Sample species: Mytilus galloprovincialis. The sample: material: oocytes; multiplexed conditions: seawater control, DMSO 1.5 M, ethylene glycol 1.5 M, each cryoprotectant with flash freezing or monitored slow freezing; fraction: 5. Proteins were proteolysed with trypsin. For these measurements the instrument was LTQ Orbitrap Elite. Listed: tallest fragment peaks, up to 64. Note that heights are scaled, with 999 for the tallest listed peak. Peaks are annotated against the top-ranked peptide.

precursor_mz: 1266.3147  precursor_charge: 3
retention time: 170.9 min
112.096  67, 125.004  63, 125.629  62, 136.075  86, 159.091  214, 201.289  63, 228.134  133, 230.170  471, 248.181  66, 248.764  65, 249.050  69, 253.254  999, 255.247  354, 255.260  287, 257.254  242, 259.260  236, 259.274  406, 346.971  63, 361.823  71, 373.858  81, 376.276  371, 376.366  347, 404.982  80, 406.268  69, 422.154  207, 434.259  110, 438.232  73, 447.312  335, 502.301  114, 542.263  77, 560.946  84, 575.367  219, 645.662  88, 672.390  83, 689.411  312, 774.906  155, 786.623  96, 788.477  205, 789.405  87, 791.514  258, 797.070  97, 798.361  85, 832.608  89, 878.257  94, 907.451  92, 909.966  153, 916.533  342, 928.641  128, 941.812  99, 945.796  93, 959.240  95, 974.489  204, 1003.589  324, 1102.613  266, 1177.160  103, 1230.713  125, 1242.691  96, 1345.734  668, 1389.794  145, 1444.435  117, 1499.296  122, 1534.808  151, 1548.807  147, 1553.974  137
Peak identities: y1 376.276, y2 447.312, y3 575.367, y4 689.411, y5 788.477, y6 916.533, y7 1102.613, b2 434.259, b3 791.514, b5 1003.589, b5++ 502.301, b7 1230.713, b8 1345.734, b12++ 909.966, b13++ 974.489, y4-NH3 672.390, a2 406.268, int. EEY 422.154, imm(Y) 136.075, imm(W) 159.091, cleaved tag 230.170
Plausible peptides: {"[TMT6plex]-GFK[TMT6plex]PDQVDAC[Carbamidomethyl]IEEYEELNVWQVNQAK[TMT6plex]": "99%"}
Modified residues: a TMT 6/10/11-plex tag on the N-terminus, a TMT 6/10/11-plex tag on K3, carbamidomethylation on C10 and a TMT 6/10/11-plex tag on K26; Elemental formula: C161[13C]12H265N38[15N]3O52S; Calculated mass: 3795.9387 Da; Cleavages seen: 14 of 25; Protein: DNA replication licensing factor MCM7 (MCM7, A0A8B6GN57); Position in protein: 692-717; Observed mass: 3795.922 Da; Order not shown by the fragments: G1-F2, P4-D5, Q6-V7, A9-E12, Y14-V19